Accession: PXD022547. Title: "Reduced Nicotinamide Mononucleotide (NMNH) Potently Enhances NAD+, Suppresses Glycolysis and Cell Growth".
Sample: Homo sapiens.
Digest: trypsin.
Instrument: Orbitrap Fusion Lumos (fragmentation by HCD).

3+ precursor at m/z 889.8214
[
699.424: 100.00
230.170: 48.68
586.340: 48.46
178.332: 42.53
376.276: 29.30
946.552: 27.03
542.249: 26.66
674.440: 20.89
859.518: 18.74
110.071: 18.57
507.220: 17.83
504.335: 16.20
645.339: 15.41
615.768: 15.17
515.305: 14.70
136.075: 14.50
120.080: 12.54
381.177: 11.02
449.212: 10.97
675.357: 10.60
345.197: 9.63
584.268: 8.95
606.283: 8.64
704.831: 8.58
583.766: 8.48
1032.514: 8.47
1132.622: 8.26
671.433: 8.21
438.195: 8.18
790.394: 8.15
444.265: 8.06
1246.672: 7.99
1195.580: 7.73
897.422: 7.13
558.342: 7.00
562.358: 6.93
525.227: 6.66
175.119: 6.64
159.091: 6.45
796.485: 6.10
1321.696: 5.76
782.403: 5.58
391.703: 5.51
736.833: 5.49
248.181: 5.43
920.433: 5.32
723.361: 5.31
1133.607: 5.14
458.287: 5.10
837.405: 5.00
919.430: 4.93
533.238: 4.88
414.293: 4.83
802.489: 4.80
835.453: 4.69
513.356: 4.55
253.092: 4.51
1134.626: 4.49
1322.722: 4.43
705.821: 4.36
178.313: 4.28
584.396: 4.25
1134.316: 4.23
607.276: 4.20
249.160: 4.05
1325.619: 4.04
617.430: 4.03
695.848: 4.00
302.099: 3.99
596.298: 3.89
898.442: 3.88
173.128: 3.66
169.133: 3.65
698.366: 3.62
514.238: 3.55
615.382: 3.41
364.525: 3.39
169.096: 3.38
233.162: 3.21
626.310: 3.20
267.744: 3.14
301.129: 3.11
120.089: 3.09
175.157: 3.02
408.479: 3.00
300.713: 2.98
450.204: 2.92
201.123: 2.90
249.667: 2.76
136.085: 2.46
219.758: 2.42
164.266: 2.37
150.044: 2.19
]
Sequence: [TMT6plex]-VDAALPPGEGSVVNWSGQGLQK[TMT6plex]
How sure: high, 99%
Modified residues: a TMT 6/10/11-plex tag on the N-terminus and a TMT 6/10/11-plex tag on K22 | Monoisotopic mass: 2666.4434 Da | Bond coverage: 14 of 21 | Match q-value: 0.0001 | Species: Homo sapiens | Neutral mass: 2666.442 Da | Order not shown by the fragments: V1-D2, P7-V12, G19-L20
Matched peaks: {"y1": 376.28, "y2": 504.34, "y4": 674.44, "y5": 802.49, "y6": 859.52, "y7": 946.55, "y8": 1132.62, "y9": 1246.67, "b2": 444.27, "b3": 515.31, "b4": 586.34, "b5": 699.42, "b6": 796.49, "b12": 1322.72, "a4": 558.34, "a5": 671.43, "internal PPGE": 381.18, "internal PPGEG": 438.20, "internal PPGEGS": 525.23, "immonium W": 159.09, "whole tag": 230.17}